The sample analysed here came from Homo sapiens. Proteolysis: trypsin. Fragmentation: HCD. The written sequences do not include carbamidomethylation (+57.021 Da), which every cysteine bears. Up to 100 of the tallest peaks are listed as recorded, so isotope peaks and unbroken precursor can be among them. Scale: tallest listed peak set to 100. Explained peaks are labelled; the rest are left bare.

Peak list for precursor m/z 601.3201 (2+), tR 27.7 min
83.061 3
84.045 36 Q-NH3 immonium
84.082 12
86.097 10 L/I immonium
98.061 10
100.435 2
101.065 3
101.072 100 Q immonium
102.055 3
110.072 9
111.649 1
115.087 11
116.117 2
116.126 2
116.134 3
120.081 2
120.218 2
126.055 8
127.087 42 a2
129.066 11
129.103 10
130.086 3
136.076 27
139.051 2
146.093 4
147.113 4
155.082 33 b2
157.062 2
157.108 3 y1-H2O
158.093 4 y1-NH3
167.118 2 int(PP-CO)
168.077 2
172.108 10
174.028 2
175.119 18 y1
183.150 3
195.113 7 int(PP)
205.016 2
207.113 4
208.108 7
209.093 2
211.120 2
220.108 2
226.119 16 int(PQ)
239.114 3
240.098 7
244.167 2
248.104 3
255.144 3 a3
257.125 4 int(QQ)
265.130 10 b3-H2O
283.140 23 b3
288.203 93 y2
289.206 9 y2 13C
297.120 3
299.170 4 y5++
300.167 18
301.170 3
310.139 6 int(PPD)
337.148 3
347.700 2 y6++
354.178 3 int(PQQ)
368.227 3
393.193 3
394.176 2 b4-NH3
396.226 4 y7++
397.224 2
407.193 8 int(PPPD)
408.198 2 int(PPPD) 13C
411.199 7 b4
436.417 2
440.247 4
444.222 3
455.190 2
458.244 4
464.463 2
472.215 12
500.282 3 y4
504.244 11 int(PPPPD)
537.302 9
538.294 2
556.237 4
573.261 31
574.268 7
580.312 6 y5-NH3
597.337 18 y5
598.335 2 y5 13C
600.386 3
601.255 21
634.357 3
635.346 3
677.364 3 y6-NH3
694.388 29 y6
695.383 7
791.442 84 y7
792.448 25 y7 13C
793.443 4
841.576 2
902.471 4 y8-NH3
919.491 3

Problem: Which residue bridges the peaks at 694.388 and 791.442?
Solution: Taking the difference yields 97.054, in agreement with proline (P), residue mass 97.053.

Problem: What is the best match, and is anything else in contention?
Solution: GPQQPPPPDLR (almost certain)